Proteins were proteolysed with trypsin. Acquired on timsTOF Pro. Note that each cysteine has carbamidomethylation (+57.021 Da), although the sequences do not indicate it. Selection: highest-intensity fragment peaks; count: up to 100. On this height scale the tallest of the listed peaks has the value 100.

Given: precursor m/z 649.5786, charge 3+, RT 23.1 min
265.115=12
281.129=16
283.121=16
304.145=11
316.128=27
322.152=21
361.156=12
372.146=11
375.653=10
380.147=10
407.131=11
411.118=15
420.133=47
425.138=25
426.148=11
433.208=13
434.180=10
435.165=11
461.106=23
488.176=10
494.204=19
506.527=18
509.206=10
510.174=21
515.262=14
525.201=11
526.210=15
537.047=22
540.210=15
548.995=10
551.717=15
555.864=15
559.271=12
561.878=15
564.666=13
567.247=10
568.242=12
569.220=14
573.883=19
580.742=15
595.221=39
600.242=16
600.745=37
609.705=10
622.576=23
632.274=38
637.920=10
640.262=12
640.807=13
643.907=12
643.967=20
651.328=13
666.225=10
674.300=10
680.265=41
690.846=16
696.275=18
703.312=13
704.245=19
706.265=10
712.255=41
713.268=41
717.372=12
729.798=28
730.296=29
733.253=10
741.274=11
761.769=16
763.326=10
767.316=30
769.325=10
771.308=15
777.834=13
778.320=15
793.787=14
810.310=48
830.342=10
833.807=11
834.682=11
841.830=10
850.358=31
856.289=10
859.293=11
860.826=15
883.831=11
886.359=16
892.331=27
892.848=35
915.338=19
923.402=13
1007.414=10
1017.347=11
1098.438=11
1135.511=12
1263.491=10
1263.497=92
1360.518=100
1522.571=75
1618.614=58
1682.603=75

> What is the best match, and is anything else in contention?
  YTCVCPDHM(ox)AMGADM(ox)R - 98%

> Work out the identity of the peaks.
b2+: 265.115
y5++: 283.121
y2+: 322.152
y7-NH3++: 375.653
b3-H2O+: 407.131
b3+: 425.138
y9-CH4SO++: 494.204
y9++: 526.210
y15+++: 595.221
y6-CH4SO+: 632.274
precursor-NH3+++: 643.907
b5-H2O+: 666.225
y12-CH4SO++: 680.265
y6+: 696.275
y7-CH4SO+: 703.312
y12++: 712.255
y7+: 767.316
y14++: 841.830
y15-NH3++: 883.831
y15++: 892.331
y11+: 1263.491
y13+: 1522.571
y14-CH4SO+: 1618.614
y14+: 1682.603